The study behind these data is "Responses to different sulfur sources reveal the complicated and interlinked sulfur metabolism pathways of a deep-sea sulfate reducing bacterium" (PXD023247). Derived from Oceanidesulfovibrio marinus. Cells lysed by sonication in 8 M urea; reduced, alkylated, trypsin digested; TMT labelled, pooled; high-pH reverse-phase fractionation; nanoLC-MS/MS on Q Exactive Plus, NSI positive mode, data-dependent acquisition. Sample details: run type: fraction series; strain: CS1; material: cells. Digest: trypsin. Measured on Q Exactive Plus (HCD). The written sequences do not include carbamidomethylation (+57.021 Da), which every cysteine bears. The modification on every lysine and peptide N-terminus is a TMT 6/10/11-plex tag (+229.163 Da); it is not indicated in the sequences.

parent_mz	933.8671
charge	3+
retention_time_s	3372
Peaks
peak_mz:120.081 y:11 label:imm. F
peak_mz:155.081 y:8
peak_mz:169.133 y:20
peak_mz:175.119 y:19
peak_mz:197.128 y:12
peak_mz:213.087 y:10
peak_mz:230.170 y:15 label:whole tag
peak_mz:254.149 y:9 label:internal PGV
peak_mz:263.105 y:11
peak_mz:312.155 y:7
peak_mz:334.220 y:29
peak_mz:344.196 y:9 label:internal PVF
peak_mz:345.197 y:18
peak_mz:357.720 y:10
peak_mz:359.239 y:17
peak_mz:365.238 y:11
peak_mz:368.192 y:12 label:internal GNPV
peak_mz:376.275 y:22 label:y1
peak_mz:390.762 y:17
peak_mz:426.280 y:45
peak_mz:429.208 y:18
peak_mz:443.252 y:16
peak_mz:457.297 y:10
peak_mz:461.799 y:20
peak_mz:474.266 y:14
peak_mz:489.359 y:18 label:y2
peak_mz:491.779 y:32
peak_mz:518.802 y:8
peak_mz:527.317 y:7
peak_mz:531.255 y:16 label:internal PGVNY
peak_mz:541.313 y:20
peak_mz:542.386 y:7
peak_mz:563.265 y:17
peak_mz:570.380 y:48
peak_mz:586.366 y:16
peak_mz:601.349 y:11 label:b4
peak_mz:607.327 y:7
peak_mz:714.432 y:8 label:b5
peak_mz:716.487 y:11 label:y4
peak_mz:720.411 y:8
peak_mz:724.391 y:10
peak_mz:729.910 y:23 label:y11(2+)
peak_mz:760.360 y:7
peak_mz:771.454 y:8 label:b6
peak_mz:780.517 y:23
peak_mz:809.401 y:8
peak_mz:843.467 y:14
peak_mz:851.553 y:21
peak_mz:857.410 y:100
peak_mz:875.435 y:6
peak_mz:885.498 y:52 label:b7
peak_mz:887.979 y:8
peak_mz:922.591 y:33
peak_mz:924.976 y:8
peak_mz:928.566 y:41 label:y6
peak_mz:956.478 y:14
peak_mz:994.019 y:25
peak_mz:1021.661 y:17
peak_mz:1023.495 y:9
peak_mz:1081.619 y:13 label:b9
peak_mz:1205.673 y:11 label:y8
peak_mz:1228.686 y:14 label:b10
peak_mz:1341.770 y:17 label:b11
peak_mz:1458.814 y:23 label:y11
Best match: VSNALGNPVFLPGVNYPDQVLK (99%)
Chemical formula: C124[13C]8H209N29[15N]2O35
Intensity explained: 30%
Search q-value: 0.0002
Measured neutral mass: 2798.579 Da